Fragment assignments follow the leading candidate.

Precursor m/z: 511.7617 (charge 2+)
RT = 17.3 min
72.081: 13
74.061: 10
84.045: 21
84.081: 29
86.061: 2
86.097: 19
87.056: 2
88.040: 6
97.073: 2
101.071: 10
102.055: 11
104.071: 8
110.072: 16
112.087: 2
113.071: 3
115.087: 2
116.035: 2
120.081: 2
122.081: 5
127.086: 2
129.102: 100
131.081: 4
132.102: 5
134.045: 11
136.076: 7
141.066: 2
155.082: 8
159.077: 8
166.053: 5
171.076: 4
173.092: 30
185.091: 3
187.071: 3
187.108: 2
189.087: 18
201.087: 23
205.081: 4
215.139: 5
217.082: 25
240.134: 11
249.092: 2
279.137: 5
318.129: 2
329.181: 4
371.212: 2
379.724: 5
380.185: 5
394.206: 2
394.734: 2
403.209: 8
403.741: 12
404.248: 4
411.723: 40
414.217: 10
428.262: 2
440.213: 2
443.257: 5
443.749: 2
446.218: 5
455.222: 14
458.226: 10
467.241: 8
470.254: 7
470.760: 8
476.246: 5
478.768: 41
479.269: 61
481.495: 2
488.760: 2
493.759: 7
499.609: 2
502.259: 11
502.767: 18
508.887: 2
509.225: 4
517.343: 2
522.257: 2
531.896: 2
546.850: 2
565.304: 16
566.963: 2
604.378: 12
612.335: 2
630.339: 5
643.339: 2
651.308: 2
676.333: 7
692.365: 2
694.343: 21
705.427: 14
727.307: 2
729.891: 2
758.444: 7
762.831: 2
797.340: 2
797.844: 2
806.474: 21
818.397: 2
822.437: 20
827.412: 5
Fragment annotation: 411.723 -> y7++; 173.092 -> a2; 84.081 -> imm K-NH3; 201.087 -> b2; 694.343 -> y6; 84.045 -> imm E-H2O; 822.437 -> y7; 86.097 -> imm L/I; 502.767 -> parent-H2O++; 565.304 -> y5; 102.055 -> imm E; 458.226 -> b4; 74.061 -> imm T; 467.241 -> y8-H2O++; 403.209 -> y7-NH3++; 676.333 -> y6-H2O; 758.444 -> y7-CH4SO; 380.185 -> y3; 132.102 -> y1; 215.139 -> y2-CH4SO; 446.218 -> b8++; 279.137 -> y2; 379.724 -> y7-CH4SO++; 476.246 -> y8++; 329.181 -> b3; 440.213 -> b4-H2O; 643.339 -> b6
Call: AEKEGKTM[Oxidation]L [99%]
Monoisotopic mass: 1021.5114 Da; Mass error: -2.5 ppm; Matched intensity: 37%; Backbone bonds with an ion: 7 of 8; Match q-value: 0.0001; From protein: Zinc finger protein 654 (ZNF654, Q8IZM8); Protein positions: 268-276; Species: Homo sapiens; Precursor neutral mass: 1021.509 Da; Stretches of unproven order: G5-K6
Further peaks fit a co-eluting peptide: SETTSTRKI, charge 2, m/z 511.78; its peaks: 217.082 -> b2; 318.129 -> b3; 517.343 -> y4; 604.378 -> y5; 705.427 -> y6; 806.474 -> y7

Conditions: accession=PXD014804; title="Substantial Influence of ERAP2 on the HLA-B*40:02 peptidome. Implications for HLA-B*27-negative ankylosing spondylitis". Source organism: Homo sapiens. Sample details: strain: HMy2.C1R transfected with HLA-B*40:02; material: B lymphoblastoid cells; extract: HLA class I-bound peptides (W6/32 immunoaffinity, acid elution). No enzymatic digestion preceded the measurement of these peptides. Instrument: Q Exactive; fragmentation: HCD.